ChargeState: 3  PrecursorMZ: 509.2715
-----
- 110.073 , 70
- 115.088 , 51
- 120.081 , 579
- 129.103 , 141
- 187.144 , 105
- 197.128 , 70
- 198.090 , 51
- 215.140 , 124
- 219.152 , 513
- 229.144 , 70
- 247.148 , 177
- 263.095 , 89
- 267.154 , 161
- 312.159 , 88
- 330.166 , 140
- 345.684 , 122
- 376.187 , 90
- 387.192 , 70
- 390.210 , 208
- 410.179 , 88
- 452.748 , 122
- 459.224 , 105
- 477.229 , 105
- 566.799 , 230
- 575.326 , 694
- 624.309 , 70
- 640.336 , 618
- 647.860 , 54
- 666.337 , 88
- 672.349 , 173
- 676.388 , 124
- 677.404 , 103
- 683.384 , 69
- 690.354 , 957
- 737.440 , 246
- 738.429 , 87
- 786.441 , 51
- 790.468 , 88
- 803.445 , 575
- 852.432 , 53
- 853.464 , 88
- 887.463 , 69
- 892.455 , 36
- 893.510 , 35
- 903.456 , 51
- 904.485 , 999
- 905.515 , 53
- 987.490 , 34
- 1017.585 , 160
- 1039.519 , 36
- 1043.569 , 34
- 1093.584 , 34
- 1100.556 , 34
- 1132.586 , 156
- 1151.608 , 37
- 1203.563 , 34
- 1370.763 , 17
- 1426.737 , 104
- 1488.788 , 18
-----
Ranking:
1. VFFDITIDGKSAGR (prob. 0.99)
PTMs: none | Mass error: -0.6 ppm | Matched intensity: 73% | Bonds covered: 9 of 13
Annotated peaks:
| m/z | ion |
|---|---|
| 120.081 | imm F |
| 187.144 | int(IT-CO) |
| 197.128 | int(IT-H2O) |
| 215.140 | int(IT) |
| 219.152 | a2 |
| 247.148 | b2 |
| 312.159 | int(DIT-H2O) |
| 330.166 | int(DIT) |
| 345.684 | y7²⁺ |
| 376.187 | int(FDI) |
| 390.210 | y4 |
| 452.748 | y9²⁺ |
| 566.799 | y11²⁺ |
| 575.326 | y6 |
| 640.336 | y12²⁺ |
| 672.349 | y7-H2O |
| 690.354 | y7 |
| 803.445 | y8 |
| 887.463 | y9-NH3 |
| 904.485 | y9 |
| 1017.585 | y10 |
| 1132.586 | y11 |
| 1426.737 | y13 |

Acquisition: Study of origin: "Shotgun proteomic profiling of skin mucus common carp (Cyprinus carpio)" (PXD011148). The sample was obtained from Cyprinus carpio. Conditions of this sample: material: skin mucus; treatment: Ichthyophthirius multifiliis exposure by cohabitation; time: 9 days post-exposure; group: exposed 9 days. Digest: trypsin. Measurements were performed with TripleTOF 5600 as the instrument.